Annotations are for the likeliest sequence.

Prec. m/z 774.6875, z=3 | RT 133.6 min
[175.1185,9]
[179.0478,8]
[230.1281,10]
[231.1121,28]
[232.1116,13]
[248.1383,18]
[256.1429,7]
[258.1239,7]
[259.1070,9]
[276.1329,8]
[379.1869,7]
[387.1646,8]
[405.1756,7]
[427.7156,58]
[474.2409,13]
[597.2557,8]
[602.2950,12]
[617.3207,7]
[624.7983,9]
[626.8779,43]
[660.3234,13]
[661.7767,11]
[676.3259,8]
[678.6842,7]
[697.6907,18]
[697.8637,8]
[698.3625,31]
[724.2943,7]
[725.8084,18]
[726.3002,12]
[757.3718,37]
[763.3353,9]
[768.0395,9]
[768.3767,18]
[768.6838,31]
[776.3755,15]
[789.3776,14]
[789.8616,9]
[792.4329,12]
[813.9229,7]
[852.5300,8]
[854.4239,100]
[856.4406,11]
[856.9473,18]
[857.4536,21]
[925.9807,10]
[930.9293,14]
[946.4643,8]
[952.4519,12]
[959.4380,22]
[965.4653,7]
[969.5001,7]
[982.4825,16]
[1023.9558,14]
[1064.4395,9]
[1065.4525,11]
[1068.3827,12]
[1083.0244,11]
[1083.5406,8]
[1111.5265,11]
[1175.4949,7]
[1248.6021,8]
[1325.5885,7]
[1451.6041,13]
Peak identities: y1 (175.12) | y5 (474.24) | y6 (660.32) | y7 (757.37) | y7++ (379.19) | y8 (854.42) | y8++ (427.72) | y9 (982.48) | y10 (1111.53) | y11++ (624.80) | y16++ (930.93) | y17++ (959.44) | y18++ (1023.96) | b2 (276.13) | b3 (405.18) | y9-NH3 (965.47) | b2-H2O (258.12) | b2-NH3 (259.11) | b3-H2O (387.16) | b10-H2O++ (597.26) | b11-H2O++ (661.78) | b12-NH3 (1451.60) | b12-H2O++ (725.81) | b12-NH3++ (726.30) | b19-H2O++ (1065.45) | a2 (248.14) | precursor-H2O+++ (768.68)
Candidate: QFEGPWNSQHEQPPWGGGQR, confident
Modifications: none
Chemical formula: C103H140N32O31
Mass error: +1.9 ppm
Protein: Calcium homeostasis endoplasmic reticulum protein (CHERP, Q8IWX8)
Protein positions: 491-510
Order taken from the database: Q1-F2, P5-Q9, G16-Q19

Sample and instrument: This sample is of Homo sapiens origin. Recorded for this sample: strain: K562; treatment: none (nuclear proteome); extract: nuclear extract, FASP digest; method: label-free, UPS2 spike-in. The technique used to fragment the peptides was HCD.